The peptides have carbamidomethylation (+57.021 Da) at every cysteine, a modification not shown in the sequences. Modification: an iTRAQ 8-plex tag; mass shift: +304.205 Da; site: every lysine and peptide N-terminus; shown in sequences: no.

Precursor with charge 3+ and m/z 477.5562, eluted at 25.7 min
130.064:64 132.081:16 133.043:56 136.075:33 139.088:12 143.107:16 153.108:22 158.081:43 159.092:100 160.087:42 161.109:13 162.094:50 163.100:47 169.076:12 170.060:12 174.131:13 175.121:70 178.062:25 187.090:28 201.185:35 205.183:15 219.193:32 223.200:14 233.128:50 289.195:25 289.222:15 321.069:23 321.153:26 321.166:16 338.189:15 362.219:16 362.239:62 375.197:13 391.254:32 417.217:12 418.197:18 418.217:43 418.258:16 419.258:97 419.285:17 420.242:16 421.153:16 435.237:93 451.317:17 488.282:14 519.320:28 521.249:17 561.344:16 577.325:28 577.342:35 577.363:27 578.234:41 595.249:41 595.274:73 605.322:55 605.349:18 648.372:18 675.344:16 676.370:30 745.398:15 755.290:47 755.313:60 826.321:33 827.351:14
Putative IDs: {"GGWACCPYR": "99%"}
Modified residues: only the fixed ones; Elemental formula: C55[13C]7H91N18[15N]O16S2; Monoisotopic mass: 1429.6538 Da; Precursor mass error: -4.9 ppm; Backbone bonds with an ion: 8 of 8; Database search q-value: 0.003; Protein's organism: Felis catus
Fragment assignments:
133.043  immonium C(cam)
136.075  immonium Y
159.092  immonium W
175.121  y1
321.153  y2-NH3
338.189  y2
362.239  b1
391.254  a2
418.217  y3-NH3
419.258  b2
421.153  internal-CPY
435.237  y3
577.342  a3
578.234  y4-NH3
595.274  y4
605.349  b3
676.370  b4
755.290  y5
826.321  y6

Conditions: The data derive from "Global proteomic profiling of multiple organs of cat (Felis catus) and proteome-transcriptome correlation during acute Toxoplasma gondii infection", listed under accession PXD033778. The sample originates from Felis catus. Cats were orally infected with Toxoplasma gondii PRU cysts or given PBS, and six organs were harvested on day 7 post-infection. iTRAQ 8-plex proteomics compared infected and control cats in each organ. Recorded for this sample: time: 7 days post-infection. The protease here was trypsin. Note that the instrument was TripleTOF 5600.